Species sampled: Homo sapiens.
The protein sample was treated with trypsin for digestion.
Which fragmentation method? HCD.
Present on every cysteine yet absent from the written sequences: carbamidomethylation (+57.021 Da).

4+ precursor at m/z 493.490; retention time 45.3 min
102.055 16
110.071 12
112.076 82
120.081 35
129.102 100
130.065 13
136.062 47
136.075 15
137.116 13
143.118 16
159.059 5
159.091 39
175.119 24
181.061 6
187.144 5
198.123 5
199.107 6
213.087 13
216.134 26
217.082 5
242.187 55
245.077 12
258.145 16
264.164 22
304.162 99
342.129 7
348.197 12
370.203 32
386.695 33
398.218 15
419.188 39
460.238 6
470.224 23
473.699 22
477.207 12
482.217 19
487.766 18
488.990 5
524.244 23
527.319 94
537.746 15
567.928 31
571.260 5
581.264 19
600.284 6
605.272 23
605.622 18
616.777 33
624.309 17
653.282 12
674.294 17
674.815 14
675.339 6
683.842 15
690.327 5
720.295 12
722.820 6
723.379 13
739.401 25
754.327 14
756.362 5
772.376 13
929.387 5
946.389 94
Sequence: [Acetyl]-KIKDPDASKPEDWDER (75%); else KIK[Acetyl]DPDASKPEDWDER (20%)
The peaks do not settle the modification site.
Protein: Calreticulin (CALR, P27797)
Protein positions: 207-222
Peak assignments (first sequence):
- y1, 175.119
- y2, 304.162
- y3, 419.188
- y4, 605.272
- y5, 720.295
- y7, 946.389
- y7++, 473.699
- y8++, 537.746
- y9++, 581.264
- y10++, 616.777
- y11++, 674.294
- y12++, 722.820
- y12+++, 482.217
- b4, 527.319
- b4++, 264.164
- b6, 739.401
- b6++, 370.203
- b12++, 683.842
- b12-NH3++, 675.339
- a1, 143.118
- prec-H2O++++, 488.990
- int(SK-H2O), 198.123
- int(DP), 213.087
- int(SK), 216.134
- int(ED-CO), 217.082
- int(IK), 242.187
- int(ED), 245.077
- int(PED), 342.129
- int(KPED), 470.224
- Imm-E, 102.055
- Imm-W, 159.091